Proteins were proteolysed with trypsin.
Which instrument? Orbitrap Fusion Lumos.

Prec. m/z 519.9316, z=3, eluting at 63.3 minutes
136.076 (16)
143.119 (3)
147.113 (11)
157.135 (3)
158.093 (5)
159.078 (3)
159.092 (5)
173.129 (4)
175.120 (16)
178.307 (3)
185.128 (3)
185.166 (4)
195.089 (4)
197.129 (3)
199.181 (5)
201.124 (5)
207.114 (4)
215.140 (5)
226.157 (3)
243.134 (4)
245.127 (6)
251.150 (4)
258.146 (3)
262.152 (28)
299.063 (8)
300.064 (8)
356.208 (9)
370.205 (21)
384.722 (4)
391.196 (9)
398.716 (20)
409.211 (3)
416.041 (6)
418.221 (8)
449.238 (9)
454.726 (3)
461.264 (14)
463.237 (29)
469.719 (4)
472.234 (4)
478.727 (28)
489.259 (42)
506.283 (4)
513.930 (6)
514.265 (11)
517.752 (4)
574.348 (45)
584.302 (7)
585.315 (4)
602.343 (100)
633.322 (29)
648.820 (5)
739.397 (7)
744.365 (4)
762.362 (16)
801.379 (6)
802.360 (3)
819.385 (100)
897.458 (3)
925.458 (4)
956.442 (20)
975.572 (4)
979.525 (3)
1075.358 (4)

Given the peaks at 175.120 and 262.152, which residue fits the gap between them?
Subtraction gives 87.032, which matches the residue mass of serine (S) (87.032).

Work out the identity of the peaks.
602.343 b5; 819.385 y7; 574.348 a5; 489.259 b4; 463.237 b8^2; 633.322 y5; 478.727 y8^2; 262.152 y2; 370.205 b6^2; 398.716 b7^2; 956.442 y8; 175.120 y1; 762.362 y6; 461.264 a4; 514.265 precursor-18^3 iso1; 391.196 y3; 418.221 b3; 739.397 b6; 584.302 b10^2; 801.379 y7-18; 513.930 precursor-18^3; 245.127 y2-17; 158.093 y1-17; 648.820 b11^2; 215.140 int. EL-28; 243.134 int. EL; 585.315 b5-17; 251.150 int. LH; 925.458 b8; 195.089 int. HG; 469.719 y8-18^2; 472.234 b4-17; 454.726 b8-17^2; 802.360 y7-17; 157.135 int. AL-28; 185.128 int. AL

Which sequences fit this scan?
RFNALHGELEESR
Match probability: 99%
Not ruled out: none

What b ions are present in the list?
b3, b4, b5, b6, b7, b8, b10 and b11.

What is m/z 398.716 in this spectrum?
The signal at m/z 398.716 corresponds to b7^2, namely the first 7 residues (RFNALHG), charge 2+.

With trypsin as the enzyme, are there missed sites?
1, after R1.